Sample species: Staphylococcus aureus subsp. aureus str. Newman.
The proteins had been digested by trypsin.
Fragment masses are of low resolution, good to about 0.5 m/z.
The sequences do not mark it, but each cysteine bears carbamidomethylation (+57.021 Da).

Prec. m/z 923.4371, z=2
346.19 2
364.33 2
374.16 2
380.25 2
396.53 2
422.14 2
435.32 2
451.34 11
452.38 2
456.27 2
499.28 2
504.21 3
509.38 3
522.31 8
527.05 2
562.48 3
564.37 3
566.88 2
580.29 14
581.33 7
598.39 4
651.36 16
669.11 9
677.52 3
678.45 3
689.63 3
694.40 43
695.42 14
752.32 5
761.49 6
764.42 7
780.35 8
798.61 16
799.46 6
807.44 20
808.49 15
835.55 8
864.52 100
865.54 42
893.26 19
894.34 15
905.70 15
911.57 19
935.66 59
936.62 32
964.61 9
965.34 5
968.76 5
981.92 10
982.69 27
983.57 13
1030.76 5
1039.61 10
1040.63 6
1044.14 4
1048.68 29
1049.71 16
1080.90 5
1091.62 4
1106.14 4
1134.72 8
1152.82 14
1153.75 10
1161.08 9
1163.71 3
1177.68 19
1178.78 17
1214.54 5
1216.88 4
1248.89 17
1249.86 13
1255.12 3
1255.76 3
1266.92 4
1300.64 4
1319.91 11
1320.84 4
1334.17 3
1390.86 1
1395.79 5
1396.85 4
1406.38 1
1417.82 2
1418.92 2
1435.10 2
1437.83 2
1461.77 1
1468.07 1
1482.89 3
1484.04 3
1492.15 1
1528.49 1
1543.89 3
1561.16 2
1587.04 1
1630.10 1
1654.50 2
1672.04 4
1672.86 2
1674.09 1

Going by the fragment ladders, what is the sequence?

The precursor is at m/z 923.4371, its charge is 2+, and its neutral mass is 1844.860 Da.

y ladder, read from the C-terminal end, beginning with water plus a proton (19.018):
y 451.34: +432.32 = residues left unassigned
y 694.40: +243.06 = a gap that fits D + K/Q, or E + N, or G + W, or R + S (order open)
y 807.44: +113.04 = L/I
y 864.52: +57.08 = G
y 935.66: +71.14 = A
y 1048.68: +113.02 = L/I
y 1177.68: +129.00 = E
y 1248.89: +71.21 = A
y 1319.91: +71.02 = A
y 1482.89: +162.98 = Y
Delta mass, final y ion to intact peptide (MH+): 362.98 = residues left unassigned

Here is the b series, read from the N-terminus and starting from a proton (1.007):
b 364.33: +363.32 = residues left unassigned
b 598.39: +234.06 = a gap that fits A + Y, or F + S, or H + P, or M(+15.99) + S (order open)
b 798.61: +200.22 = a gap that fits A + E, or L/I + S, or T + V (order open)
b 911.57: +112.96 = L/I
b 982.69: +71.12 = A
b 1039.61: +56.92 = G
b 1152.82: +113.21 = L/I
b 1266.92: +114.10 = N
b 1395.79: +128.87 = E
b 1672.04: +276.25 = a gap that fits E + F, or E + M(+15.99), or L/I + Y (order open)
From the last b ion to the whole peptide (MH+ - H2O): 155.82 = R

These singly charged ions give only part of the sequence: {363.32}YAAELAGLNE{276.25}R. I and L are not distinguished.

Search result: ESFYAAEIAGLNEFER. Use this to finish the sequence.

Gap 363.32 -> ESF (363.143)
Gap 276.25 -> FE (276.111)
The whole peptide comes to 1844.858 Da, against 1844.860 measured.

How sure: secure, 99%
Annotated peaks:
ion	m/z
b3	364.33
y3	451.34
y3+i	452.38
b4-18	509.38
y4-18	562.48
y4 or b5-18	580.29
b5	598.39
b6-18	651.36
y5-17	677.52
y5	694.40
y5+i	695.42
b7-18	780.35
b7	798.61
b7+i	799.46
y6	807.44
y7	864.52
y7+i	865.54
b8	911.57
y8	935.66
y8+i	936.62
b9-18	964.61
b9	982.69
b9+i	983.57
y9-18	1030.76
b10	1039.61
b10+i	1040.63
y9	1048.68
y9+i	1049.71
b11-18	1134.72
b11	1152.82
b11+i	1153.75
y10	1177.68
y10+i	1178.78
y11	1248.89
y11+i	1249.86
b12	1266.92
y12	1319.91
y12+i	1320.84
b13	1395.79
b13+i	1396.85
y13	1482.89
y13+i	1484.04
b15	1672.04
b15+i	1672.86